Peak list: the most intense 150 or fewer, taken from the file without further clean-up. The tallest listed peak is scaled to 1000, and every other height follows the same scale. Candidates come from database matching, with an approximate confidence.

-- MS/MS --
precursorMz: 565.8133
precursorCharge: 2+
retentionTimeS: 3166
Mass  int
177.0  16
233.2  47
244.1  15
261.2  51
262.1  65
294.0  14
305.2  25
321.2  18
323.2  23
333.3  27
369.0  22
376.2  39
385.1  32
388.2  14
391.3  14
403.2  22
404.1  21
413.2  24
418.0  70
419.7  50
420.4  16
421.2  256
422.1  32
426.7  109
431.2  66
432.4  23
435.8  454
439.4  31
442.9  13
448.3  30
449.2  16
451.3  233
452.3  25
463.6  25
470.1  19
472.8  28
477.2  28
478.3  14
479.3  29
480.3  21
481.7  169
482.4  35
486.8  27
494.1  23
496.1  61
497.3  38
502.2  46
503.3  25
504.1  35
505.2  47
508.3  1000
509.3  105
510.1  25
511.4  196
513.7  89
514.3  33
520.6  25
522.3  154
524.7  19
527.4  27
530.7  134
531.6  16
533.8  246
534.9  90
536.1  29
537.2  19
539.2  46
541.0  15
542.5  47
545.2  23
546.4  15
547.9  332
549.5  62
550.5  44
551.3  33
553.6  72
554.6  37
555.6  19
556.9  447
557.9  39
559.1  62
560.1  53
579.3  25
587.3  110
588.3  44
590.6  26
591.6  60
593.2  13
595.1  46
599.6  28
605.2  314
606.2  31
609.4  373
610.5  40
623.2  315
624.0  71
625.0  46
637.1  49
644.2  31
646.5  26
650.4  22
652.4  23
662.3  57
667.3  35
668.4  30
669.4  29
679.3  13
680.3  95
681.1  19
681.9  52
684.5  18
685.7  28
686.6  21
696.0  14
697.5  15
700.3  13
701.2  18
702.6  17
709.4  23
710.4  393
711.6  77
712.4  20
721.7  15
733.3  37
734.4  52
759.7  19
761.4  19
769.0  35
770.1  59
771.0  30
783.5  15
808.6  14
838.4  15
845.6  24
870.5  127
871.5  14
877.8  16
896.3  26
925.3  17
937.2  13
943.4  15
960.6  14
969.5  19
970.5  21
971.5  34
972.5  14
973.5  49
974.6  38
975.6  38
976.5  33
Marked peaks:
451.3	y1 +K(tmtpro)
508.3	y2 +G
609.4	y3 +T
710.4	y4 +T
870.5	y5 +C(cam)
435.8	y5²⁺
261.2	b2 +FI
421.2	b3 +C(cam)
522.3	b4 +T
623.2	b5 +T
680.3	b6 +G
426.7	y5-H2O²⁺
403.2	b3-H2O
605.2	b5-H2O
662.3	b6-H2O
233.2	a2
556.9	p-H2O²⁺
422.1	b3 13C
452.3	y1 13C
509.3	y2 13C
606.2	b5-H2O 13C
610.5	y3 13C
624.0	b5 13C
871.5	y5 13C
Best match: FIC(cam)TTGK(tmtpro) (confidence 0.98)
Elemental formula: C44[13C]7H84N10[15N]2O14S
Error: -0.5 ppm
Bonds covered: 5 of 6
From protein: Green fluorescent protein (GFP, P42212)
Taxon: Aequorea victoria
Observed mass: 1129.612 Da

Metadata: Species sampled: Homo sapiens. Sample conditions: strain: HEK293; material: streptavidin pulldown of cell lysate; extract: biotinylated proteins (BASU proximity labelling, streptavidin enrichment); mixed conditions: ZIKV sfRNA-BoxB or control RNA motif, Zika virus or mock infection. Digest: trypsin. MS2 spectra: CID, acquired on Q Exactive HF. MS2 resolution: low (0.5 m/z tolerance).